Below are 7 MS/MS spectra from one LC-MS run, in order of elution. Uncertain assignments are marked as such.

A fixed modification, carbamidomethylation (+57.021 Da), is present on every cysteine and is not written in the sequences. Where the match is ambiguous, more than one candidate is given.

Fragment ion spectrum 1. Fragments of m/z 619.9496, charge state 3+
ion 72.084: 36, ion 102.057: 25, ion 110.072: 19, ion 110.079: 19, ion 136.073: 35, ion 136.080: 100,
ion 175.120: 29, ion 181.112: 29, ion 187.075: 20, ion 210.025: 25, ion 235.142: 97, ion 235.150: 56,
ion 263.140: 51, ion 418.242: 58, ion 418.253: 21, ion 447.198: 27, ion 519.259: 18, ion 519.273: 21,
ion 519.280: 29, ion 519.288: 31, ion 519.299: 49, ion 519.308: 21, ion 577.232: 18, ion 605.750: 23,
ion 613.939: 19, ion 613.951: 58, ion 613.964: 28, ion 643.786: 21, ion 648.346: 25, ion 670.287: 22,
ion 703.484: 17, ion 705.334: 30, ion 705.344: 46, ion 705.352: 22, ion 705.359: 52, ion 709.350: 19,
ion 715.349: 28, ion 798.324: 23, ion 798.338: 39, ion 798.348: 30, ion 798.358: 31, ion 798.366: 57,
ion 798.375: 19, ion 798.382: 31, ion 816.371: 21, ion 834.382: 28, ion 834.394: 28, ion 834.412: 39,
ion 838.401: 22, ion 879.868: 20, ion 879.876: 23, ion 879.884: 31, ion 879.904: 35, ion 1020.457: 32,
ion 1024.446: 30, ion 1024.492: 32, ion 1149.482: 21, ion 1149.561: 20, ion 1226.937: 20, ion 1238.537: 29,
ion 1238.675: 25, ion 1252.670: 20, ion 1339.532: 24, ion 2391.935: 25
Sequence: VYTHAHEGEEGETGSVR - 0.99
Formula: C77H116N24O30
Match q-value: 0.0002
Identified fragments:
ion 72.084: 36 = ?, ion 102.057: 25 = ?, ion 110.072: 19 = imm. H, ion 110.079: 19 = ?, ion 136.073: 35 = imm. Y, ion 136.080: 100 = ?,
ion 175.120: 29 = y_1, ion 181.112: 29 = y_3^2, ion 187.075: 20 = ?, ion 210.025: 25 = ?, ion 235.142: 97 = a_2, ion 235.150: 56 = ?,
ion 263.140: 51 = b_2, ion 418.242: 58 = y_4, ion 418.253: 21 = ?, ion 447.198: 27 = ?, ion 519.259: 18 = ?, ion 519.273: 21 = ?,
ion 519.280: 29 = ?, ion 519.288: 31 = y_5, ion 519.299: 49 = ?, ion 519.308: 21 = ?, ion 577.232: 18 = ?, ion 605.750: 23 = b_11^2,
ion 613.939: 19 = ?, ion 613.951: 58 = precursor-H2O^3, ion 613.964: 28 = ?, ion 643.786: 21 = y_12^2, ion 648.346: 25 = ?, ion 670.287: 22 = b_12^2,
ion 703.484: 17 = ?, ion 705.334: 30 = ?, ion 705.344: 46 = ?, ion 705.352: 22 = y_7, ion 705.359: 52 = ?, ion 709.350: 19 = b_6,
ion 715.349: 28 = ?, ion 798.324: 23 = ?, ion 798.338: 39 = ?, ion 798.348: 30 = ?, ion 798.358: 31 = y_15^2, ion 798.366: 57 = ?,
ion 798.375: 19 = ?, ion 798.382: 31 = ?, ion 816.371: 21 = y_8-H2O, ion 834.382: 28 = ?, ion 834.394: 28 = y_8, ion 834.412: 39 = ?,
ion 838.401: 22 = ?, ion 879.868: 20 = ?, ion 879.876: 23 = ?, ion 879.884: 31 = y_16^2, ion 879.904: 35 = ?, ion 1020.457: 32 = y_10,
ion 1024.446: 30 = b_9, ion 1024.492: 32 = ?, ion 1149.482: 21 = y_11, ion 1149.561: 20 = ?, ion 1226.937: 20 = ?, ion 1238.537: 29 = ?,
ion 1238.675: 25 = ?, ion 1252.670: 20 = ?, ion 1339.532: 24 = b_12, ion 2391.935: 25 = ?

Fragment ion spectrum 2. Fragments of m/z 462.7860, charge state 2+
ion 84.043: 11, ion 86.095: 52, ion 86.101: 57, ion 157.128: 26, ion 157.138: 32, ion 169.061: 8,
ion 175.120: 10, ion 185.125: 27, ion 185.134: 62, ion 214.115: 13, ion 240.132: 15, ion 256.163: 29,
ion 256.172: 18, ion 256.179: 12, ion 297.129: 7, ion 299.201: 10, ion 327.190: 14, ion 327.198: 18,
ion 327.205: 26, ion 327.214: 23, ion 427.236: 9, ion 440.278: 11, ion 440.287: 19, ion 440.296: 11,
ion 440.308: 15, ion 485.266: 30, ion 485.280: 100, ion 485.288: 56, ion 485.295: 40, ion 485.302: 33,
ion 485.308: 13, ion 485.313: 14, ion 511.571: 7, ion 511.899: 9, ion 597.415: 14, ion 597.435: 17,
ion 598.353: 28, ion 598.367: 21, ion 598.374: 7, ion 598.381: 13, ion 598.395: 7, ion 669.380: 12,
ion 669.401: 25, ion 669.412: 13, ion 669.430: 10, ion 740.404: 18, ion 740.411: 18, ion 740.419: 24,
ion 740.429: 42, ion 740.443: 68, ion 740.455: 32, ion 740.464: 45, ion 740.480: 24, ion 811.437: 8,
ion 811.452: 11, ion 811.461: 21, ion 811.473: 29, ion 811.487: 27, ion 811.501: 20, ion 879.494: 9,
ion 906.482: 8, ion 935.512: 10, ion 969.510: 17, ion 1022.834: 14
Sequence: IAAALPAAAR - 0.99
Formula: C41H73N13O11
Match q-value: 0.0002
Identified fragments:
ion 84.043: 11 = ?, ion 86.095: 52 = imm. L/I, ion 86.101: 57 = ?, ion 157.128: 26 = ?, ion 157.138: 32 = ?, ion 169.061: 8 = ?,
ion 175.120: 10 = y_1, ion 185.125: 27 = b_2, ion 185.134: 62 = ?, ion 214.115: 13 = ?, ion 240.132: 15 = int. PAA, ion 256.163: 29 = b_3,
ion 256.172: 18 = ?, ion 256.179: 12 = ?, ion 297.129: 7 = ?, ion 299.201: 10 = ?, ion 327.190: 14 = ?, ion 327.198: 18 = ?,
ion 327.205: 26 = b_4, ion 327.214: 23 = ?, ion 427.236: 9 = ?, ion 440.278: 11 = ?, ion 440.287: 19 = b_5, ion 440.296: 11 = ?,
ion 440.308: 15 = ?, ion 485.266: 30 = ?, ion 485.280: 100 = y_5, ion 485.288: 56 = ?, ion 485.295: 40 = ?, ion 485.302: 33 = ?,
ion 485.308: 13 = ?, ion 485.313: 14 = ?, ion 511.571: 7 = ?, ion 511.899: 9 = ?, ion 597.415: 14 = ?, ion 597.435: 17 = ?,
ion 598.353: 28 = ?, ion 598.367: 21 = y_6, ion 598.374: 7 = ?, ion 598.381: 13 = ?, ion 598.395: 7 = ?, ion 669.380: 12 = ?,
ion 669.401: 25 = y_7, ion 669.412: 13 = ?, ion 669.430: 10 = ?, ion 740.404: 18 = ?, ion 740.411: 18 = ?, ion 740.419: 24 = ?,
ion 740.429: 42 = ?, ion 740.443: 68 = y_8, ion 740.455: 32 = ?, ion 740.464: 45 = ?, ion 740.480: 24 = ?, ion 811.437: 8 = ?,
ion 811.452: 11 = ?, ion 811.461: 21 = ?, ion 811.473: 29 = y_9, ion 811.487: 27 = ?, ion 811.501: 20 = ?, ion 879.494: 9 = ?,
ion 906.482: 8 = ?, ion 935.512: 10 = ?, ion 969.510: 17 = ?, ion 1022.834: 14 = ?

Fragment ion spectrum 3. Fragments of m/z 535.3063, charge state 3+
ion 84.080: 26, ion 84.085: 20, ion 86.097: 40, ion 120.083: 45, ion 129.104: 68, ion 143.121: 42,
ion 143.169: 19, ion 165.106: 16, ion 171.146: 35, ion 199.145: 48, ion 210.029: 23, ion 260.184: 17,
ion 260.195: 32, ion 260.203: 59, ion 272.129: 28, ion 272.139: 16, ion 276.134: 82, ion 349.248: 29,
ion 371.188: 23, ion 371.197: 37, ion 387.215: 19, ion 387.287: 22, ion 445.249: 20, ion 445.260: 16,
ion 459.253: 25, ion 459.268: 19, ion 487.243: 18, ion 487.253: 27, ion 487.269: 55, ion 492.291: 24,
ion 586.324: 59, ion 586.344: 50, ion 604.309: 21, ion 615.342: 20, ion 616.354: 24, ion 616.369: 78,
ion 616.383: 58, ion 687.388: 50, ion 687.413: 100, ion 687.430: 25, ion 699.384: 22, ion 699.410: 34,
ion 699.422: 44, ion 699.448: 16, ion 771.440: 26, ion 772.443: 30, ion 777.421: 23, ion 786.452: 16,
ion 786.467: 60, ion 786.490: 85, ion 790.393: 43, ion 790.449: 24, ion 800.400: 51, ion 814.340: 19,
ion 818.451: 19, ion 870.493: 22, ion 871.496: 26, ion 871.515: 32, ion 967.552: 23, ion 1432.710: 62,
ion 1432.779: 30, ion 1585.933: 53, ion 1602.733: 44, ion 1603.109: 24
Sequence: KSYKDPVVATQVLR - 0.60
Identified fragments:
ion 84.080: 26 = ?, ion 84.085: 20 = ?, ion 86.097: 40 = imm. L/I, ion 120.083: 45 = ?, ion 129.104: 68 = ?, ion 143.121: 42 = ?,
ion 143.169: 19 = ?, ion 165.106: 16 = ?, ion 171.146: 35 = ?, ion 199.145: 48 = ?, ion 210.029: 23 = ?, ion 260.184: 17 = ?,
ion 260.195: 32 = ?, ion 260.203: 59 = ?, ion 272.129: 28 = ?, ion 272.139: 16 = ?, ion 276.134: 82 = ?, ion 349.248: 29 = ?,
ion 371.188: 23 = ?, ion 371.197: 37 = ?, ion 387.215: 19 = ?, ion 387.287: 22 = ?, ion 445.249: 20 = ?, ion 445.260: 16 = ?,
ion 459.253: 25 = b_8^2, ion 459.268: 19 = ?, ion 487.243: 18 = ?, ion 487.253: 27 = ?, ion 487.269: 55 = ?, ion 492.291: 24 = ?,
ion 586.324: 59 = ?, ion 586.344: 50 = ?, ion 604.309: 21 = b_5-H2O, ion 615.342: 20 = ?, ion 616.354: 24 = ?, ion 616.369: 78 = ?,
ion 616.383: 58 = y_5, ion 687.388: 50 = ?, ion 687.413: 100 = y_6, ion 687.430: 25 = ?, ion 699.384: 22 = ?, ion 699.410: 34 = ?,
ion 699.422: 44 = ?, ion 699.448: 16 = ?, ion 771.440: 26 = ?, ion 772.443: 30 = ?, ion 777.421: 23 = ?, ion 786.452: 16 = ?,
ion 786.467: 60 = ?, ion 786.490: 85 = y_7, ion 790.393: 43 = ?, ion 790.449: 24 = a_7, ion 800.400: 51 = ?, ion 814.340: 19 = ?,
ion 818.451: 19 = b_7, ion 870.493: 22 = ?, ion 871.496: 26 = ?, ion 871.515: 32 = ?, ion 967.552: 23 = ?, ion 1432.710: 62 = ?,
ion 1432.779: 30 = ?, ion 1585.933: 53 = ?, ion 1602.733: 44 = ?, ion 1603.109: 24 = ?

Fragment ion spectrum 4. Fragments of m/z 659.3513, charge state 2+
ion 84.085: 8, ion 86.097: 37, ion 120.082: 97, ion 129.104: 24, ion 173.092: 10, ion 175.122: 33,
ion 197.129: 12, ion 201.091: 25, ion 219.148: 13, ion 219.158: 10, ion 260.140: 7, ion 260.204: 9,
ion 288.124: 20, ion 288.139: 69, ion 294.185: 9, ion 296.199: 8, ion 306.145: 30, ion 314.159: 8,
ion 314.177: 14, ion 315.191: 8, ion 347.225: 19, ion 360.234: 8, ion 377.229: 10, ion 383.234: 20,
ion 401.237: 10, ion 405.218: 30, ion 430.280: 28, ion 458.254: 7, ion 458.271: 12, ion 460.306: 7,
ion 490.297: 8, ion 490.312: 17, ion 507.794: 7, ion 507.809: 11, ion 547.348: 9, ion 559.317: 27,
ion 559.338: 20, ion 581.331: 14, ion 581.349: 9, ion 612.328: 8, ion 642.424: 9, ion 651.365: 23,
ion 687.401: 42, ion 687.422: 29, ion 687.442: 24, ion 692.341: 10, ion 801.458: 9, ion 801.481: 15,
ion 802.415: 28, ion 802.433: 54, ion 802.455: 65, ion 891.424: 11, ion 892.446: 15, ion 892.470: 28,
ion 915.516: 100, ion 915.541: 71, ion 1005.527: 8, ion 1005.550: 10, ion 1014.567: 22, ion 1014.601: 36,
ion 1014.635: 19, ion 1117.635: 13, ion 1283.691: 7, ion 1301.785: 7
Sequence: AELLSLTDDKGR - 0.90
Formula: C55H96N16O21
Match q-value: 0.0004
Identified fragments:
ion 84.085: 8 = ?, ion 86.097: 37 = imm. L/I, ion 120.082: 97 = ?, ion 129.104: 24 = ?, ion 173.092: 10 = a_2, ion 175.122: 33 = y_1,
ion 197.129: 12 = ?, ion 201.091: 25 = b_2, ion 219.148: 13 = ?, ion 219.158: 10 = ?, ion 260.140: 7 = ?, ion 260.204: 9 = ?,
ion 288.124: 20 = ?, ion 288.139: 69 = ?, ion 294.185: 9 = ?, ion 296.199: 8 = ?, ion 306.145: 30 = ?, ion 314.159: 8 = ?,
ion 314.177: 14 = b_3, ion 315.191: 8 = ?, ion 347.225: 19 = ?, ion 360.234: 8 = y_3, ion 377.229: 10 = ?, ion 383.234: 20 = ?,
ion 401.237: 10 = ?, ion 405.218: 30 = ?, ion 430.280: 28 = ?, ion 458.254: 7 = ?, ion 458.271: 12 = ?, ion 460.306: 7 = ?,
ion 490.297: 8 = ?, ion 490.312: 17 = ?, ion 507.794: 7 = ?, ion 507.809: 11 = ?, ion 547.348: 9 = ?, ion 559.317: 27 = y_10^2,
ion 559.338: 20 = ?, ion 581.331: 14 = ?, ion 581.349: 9 = ?, ion 612.328: 8 = ?, ion 642.424: 9 = ?, ion 651.365: 23 = ?,
ion 687.401: 42 = ?, ion 687.422: 29 = ?, ion 687.442: 24 = ?, ion 692.341: 10 = ?, ion 801.458: 9 = ?, ion 801.481: 15 = ?,
ion 802.415: 28 = ?, ion 802.433: 54 = ?, ion 802.455: 65 = ?, ion 891.424: 11 = ?, ion 892.446: 15 = ?, ion 892.470: 28 = ?,
ion 915.516: 100 = ?, ion 915.541: 71 = ?, ion 1005.527: 8 = ?, ion 1005.550: 10 = ?, ion 1014.567: 22 = ?, ion 1014.601: 36 = ?,
ion 1014.635: 19 = ?, ion 1117.635: 13 = y_10, ion 1283.691: 7 = ?, ion 1301.785: 7 = ?

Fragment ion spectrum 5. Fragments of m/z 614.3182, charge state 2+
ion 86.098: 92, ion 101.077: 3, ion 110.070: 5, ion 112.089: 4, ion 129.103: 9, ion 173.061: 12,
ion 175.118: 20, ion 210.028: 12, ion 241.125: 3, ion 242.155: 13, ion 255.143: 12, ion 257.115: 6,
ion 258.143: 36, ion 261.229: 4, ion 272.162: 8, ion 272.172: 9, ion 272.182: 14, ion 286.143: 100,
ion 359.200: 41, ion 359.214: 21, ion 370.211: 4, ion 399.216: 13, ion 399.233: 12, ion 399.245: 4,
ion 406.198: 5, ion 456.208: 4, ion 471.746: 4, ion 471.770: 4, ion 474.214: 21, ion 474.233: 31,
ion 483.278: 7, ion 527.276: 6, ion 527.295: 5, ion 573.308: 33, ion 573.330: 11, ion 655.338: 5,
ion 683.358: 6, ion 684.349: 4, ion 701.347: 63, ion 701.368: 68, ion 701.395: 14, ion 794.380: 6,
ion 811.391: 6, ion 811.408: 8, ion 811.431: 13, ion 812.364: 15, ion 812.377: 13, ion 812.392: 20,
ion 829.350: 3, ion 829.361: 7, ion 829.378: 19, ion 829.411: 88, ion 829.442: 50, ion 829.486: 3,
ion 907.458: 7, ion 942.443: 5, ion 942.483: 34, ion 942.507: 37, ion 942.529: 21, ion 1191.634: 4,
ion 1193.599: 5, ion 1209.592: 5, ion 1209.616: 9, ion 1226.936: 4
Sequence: DGLLQQVDSPR - 0.99
Formula: C51H86N16O19
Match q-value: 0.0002
Identified fragments:
ion 86.098: 92 = imm. L/I, ion 101.077: 3 = ?, ion 110.070: 5 = ?, ion 112.089: 4 = ?, ion 129.103: 9 = ?, ion 173.061: 12 = ?,
ion 175.118: 20 = y_1, ion 210.028: 12 = ?, ion 241.125: 3 = ?, ion 242.155: 13 = ?, ion 255.143: 12 = y_2-NH3, ion 257.115: 6 = ?,
ion 258.143: 36 = a_3, ion 261.229: 4 = ?, ion 272.162: 8 = ?, ion 272.172: 9 = y_2, ion 272.182: 14 = ?, ion 286.143: 100 = b_3,
ion 359.200: 41 = y_3, ion 359.214: 21 = ?, ion 370.211: 4 = ?, ion 399.216: 13 = b_4, ion 399.233: 12 = ?, ion 399.245: 4 = ?,
ion 406.198: 5 = ?, ion 456.208: 4 = ?, ion 471.746: 4 = y_8^2, ion 471.770: 4 = ?, ion 474.214: 21 = ?, ion 474.233: 31 = y_4,
ion 483.278: 7 = ?, ion 527.276: 6 = b_5, ion 527.295: 5 = ?, ion 573.308: 33 = y_5, ion 573.330: 11 = ?, ion 655.338: 5 = b_6,
ion 683.358: 6 = y_6-H2O, ion 684.349: 4 = ?, ion 701.347: 63 = ?, ion 701.368: 68 = y_6, ion 701.395: 14 = ?, ion 794.380: 6 = ?,
ion 811.391: 6 = ?, ion 811.408: 8 = y_7-H2O, ion 811.431: 13 = ?, ion 812.364: 15 = ?, ion 812.377: 13 = ?, ion 812.392: 20 = y_7-NH3,
ion 829.350: 3 = ?, ion 829.361: 7 = ?, ion 829.378: 19 = ?, ion 829.411: 88 = y_7, ion 829.442: 50 = ?, ion 829.486: 3 = ?,
ion 907.458: 7 = ?, ion 942.443: 5 = ?, ion 942.483: 34 = ?, ion 942.507: 37 = y_8, ion 942.529: 21 = ?, ion 1191.634: 4 = ?,
ion 1193.599: 5 = ?, ion 1209.592: 5 = ?, ion 1209.616: 9 = ?, ion 1226.936: 4 = ?

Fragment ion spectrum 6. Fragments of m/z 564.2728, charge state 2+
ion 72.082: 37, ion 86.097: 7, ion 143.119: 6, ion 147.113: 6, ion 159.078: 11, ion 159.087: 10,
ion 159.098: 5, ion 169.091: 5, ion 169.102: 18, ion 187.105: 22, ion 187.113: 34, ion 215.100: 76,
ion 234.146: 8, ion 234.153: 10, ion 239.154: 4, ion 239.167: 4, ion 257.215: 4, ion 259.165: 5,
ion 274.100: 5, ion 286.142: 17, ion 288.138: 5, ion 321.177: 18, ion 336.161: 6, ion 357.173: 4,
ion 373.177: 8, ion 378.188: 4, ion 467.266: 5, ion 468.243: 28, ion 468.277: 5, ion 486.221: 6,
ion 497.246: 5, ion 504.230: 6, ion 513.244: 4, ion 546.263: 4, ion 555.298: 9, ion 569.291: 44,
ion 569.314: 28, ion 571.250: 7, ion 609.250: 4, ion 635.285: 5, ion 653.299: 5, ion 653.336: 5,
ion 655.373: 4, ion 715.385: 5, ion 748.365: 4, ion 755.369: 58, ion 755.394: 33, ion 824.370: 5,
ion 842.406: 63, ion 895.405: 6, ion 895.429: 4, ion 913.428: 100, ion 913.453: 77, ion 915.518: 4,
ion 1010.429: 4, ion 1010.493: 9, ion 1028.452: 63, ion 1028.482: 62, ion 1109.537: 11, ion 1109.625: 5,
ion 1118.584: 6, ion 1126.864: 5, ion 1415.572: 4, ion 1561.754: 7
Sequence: VDASWTFSSK - 0.99
Formula: C51H74N12O17
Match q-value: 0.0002
Identified fragments:
ion 72.082: 37 = imm. V, ion 86.097: 7 = ?, ion 143.119: 6 = ?, ion 147.113: 6 = y_1, ion 159.078: 11 = int. AS, ion 159.087: 10 = ?,
ion 159.098: 5 = ?, ion 169.091: 5 = ?, ion 169.102: 18 = ?, ion 187.105: 22 = a_2, ion 187.113: 34 = ?, ion 215.100: 76 = b_2,
ion 234.146: 8 = y_2, ion 234.153: 10 = ?, ion 239.154: 4 = ?, ion 239.167: 4 = ?, ion 257.215: 4 = ?, ion 259.165: 5 = ?,
ion 274.100: 5 = ?, ion 286.142: 17 = b_3, ion 288.138: 5 = ?, ion 321.177: 18 = y_3, ion 336.161: 6 = ?, ion 357.173: 4 = ?,
ion 373.177: 8 = b_4, ion 378.188: 4 = y_6^2, ion 467.266: 5 = ?, ion 468.243: 28 = y_4, ion 468.277: 5 = ?, ion 486.221: 6 = ?,
ion 497.246: 5 = ?, ion 504.230: 6 = ?, ion 513.244: 4 = ?, ion 546.263: 4 = ?, ion 555.298: 9 = ?, ion 569.291: 44 = y_5,
ion 569.314: 28 = ?, ion 571.250: 7 = ?, ion 609.250: 4 = ?, ion 635.285: 5 = ?, ion 653.299: 5 = ?, ion 653.336: 5 = ?,
ion 655.373: 4 = ?, ion 715.385: 5 = ?, ion 748.365: 4 = ?, ion 755.369: 58 = y_6, ion 755.394: 33 = ?, ion 824.370: 5 = ?,
ion 842.406: 63 = y_7, ion 895.405: 6 = ?, ion 895.429: 4 = y_8-H2O, ion 913.428: 100 = ?, ion 913.453: 77 = y_8, ion 915.518: 4 = ?,
ion 1010.429: 4 = ?, ion 1010.493: 9 = ?, ion 1028.452: 63 = ?, ion 1028.482: 62 = y_9, ion 1109.537: 11 = ?, ion 1109.625: 5 = ?,
ion 1118.584: 6 = ?, ion 1126.864: 5 = ?, ion 1415.572: 4 = ?, ion 1561.754: 7 = ?

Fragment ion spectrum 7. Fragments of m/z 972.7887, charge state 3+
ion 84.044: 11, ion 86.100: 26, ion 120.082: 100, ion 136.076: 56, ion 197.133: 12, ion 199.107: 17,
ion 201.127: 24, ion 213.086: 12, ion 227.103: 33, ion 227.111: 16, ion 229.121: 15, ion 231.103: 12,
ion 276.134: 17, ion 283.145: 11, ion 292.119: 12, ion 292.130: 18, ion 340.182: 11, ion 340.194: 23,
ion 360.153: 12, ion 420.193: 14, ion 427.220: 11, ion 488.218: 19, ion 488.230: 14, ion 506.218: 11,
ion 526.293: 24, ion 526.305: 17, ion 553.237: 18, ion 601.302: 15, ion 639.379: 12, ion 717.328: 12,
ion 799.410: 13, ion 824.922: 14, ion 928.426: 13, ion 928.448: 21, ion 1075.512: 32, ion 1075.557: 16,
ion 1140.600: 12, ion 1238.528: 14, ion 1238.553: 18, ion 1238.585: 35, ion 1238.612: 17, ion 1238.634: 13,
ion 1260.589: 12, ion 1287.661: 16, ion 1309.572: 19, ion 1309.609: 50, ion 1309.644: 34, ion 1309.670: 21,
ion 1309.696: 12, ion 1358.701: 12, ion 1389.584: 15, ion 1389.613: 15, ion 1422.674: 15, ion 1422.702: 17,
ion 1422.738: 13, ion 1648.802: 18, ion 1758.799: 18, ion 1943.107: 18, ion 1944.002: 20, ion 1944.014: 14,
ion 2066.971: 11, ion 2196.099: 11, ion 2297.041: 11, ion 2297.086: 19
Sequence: AGFETLTEAGYQPEIAYFECLHELK - 0.90
Formula: C133H194N30O42S
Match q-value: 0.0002
Identified fragments:
ion 84.044: 11 = imm. E-H2O, ion 86.100: 26 = ?, ion 120.082: 100 = imm. F, ion 136.076: 56 = imm. Y, ion 197.133: 12 = ?, ion 199.107: 17 = ?,
ion 201.127: 24 = ?, ion 213.086: 12 = ?, ion 227.103: 33 = ?, ion 227.111: 16 = ?, ion 229.121: 15 = ?, ion 231.103: 12 = ?,
ion 276.134: 17 = b_3, ion 283.145: 11 = ?, ion 292.119: 12 = ?, ion 292.130: 18 = int. AGY, ion 340.182: 11 = int. PEI, ion 340.194: 23 = ?,
ion 360.153: 12 = ?, ion 420.193: 14 = ?, ion 427.220: 11 = ?, ion 488.218: 19 = b_5-H2O, ion 488.230: 14 = ?, ion 506.218: 11 = b_5,
ion 526.293: 24 = y_4, ion 526.305: 17 = ?, ion 553.237: 18 = ?, ion 601.302: 15 = b_6-H2O, ion 639.379: 12 = y_5, ion 717.328: 12 = ?,
ion 799.410: 13 = y_6, ion 824.922: 14 = y_13^2, ion 928.426: 13 = ?, ion 928.448: 21 = y_7, ion 1075.512: 32 = y_8, ion 1075.557: 16 = ?,
ion 1140.600: 12 = ?, ion 1238.528: 14 = ?, ion 1238.553: 18 = ?, ion 1238.585: 35 = y_9, ion 1238.612: 17 = ?, ion 1238.634: 13 = ?,
ion 1260.589: 12 = ?, ion 1287.661: 16 = ?, ion 1309.572: 19 = ?, ion 1309.609: 50 = y_10, ion 1309.644: 34 = ?, ion 1309.670: 21 = ?,
ion 1309.696: 12 = ?, ion 1358.701: 12 = ?, ion 1389.584: 15 = ?, ion 1389.613: 15 = ?, ion 1422.674: 15 = ?, ion 1422.702: 17 = y_11,
ion 1422.738: 13 = ?, ion 1648.802: 18 = y_13, ion 1758.799: 18 = ?, ion 1943.107: 18 = ?, ion 1944.002: 20 = ?, ion 1944.014: 14 = ?,
ion 2066.971: 11 = ?, ion 2196.099: 11 = ?, ion 2297.041: 11 = ?, ion 2297.086: 19 = ?

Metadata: Species: Streptomyces globisporus. The sample: material: mycelium; setting: rhizosphere isolate of wild medicinal plants; medium: ISP-4 broth; time: 3 days growth; extract: intracellular proteins, tryptic digest. Peptides were generated by digestion with trypsin. The measurements were made on TripleTOF 5600.